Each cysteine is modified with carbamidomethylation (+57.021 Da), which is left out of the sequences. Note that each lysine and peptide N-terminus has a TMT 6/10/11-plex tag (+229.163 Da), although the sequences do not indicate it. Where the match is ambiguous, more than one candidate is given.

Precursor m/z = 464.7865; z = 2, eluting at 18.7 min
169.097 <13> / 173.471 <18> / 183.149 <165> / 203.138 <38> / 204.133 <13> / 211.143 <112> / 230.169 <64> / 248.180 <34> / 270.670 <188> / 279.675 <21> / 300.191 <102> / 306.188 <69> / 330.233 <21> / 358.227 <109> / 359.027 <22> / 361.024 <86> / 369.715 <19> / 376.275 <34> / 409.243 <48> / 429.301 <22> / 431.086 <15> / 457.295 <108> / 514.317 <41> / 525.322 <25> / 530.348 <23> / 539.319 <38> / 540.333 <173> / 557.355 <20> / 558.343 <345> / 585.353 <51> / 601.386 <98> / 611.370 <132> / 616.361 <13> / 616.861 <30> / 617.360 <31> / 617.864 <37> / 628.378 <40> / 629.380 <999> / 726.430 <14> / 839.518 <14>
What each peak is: 169.097 [int(AP)], 183.149 [int(PL-CO)], 203.138 [y2], 211.143 [int(PL)], 230.169 [tag ion], 300.191 [y3], 330.233 [a1], 358.227 [b1], 429.301 [a2], 457.295 [b2], 530.348 [a3], 540.333 [b3-H2O], 558.343 [b3], 601.386 [a4], 611.370 [b4-H2O], 629.380 [b4], 726.430 [b5], 839.518 [b6]
Candidates:
* QVTAPLA (secure, 99%)
Modifications: only the fixed ones
Formula: C39[13C]4H74N9[15N]O12
Calculated mass: 927.5592 Da
Matched intensity: 74%
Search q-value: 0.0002
Protein: Vacuolar protein sorting-associated protein 26-like protein (CTHT_0009750, G0S0E6)
Protein positions: 310-316
Organism: Chaetomium thermophilum
Stretches of unproven order: none

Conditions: The sample was taken from Thermochaetoides thermophila. The peptides result from digestion with trypsin. Recorded with HCD fragmentation (instrument: Q Exactive Plus).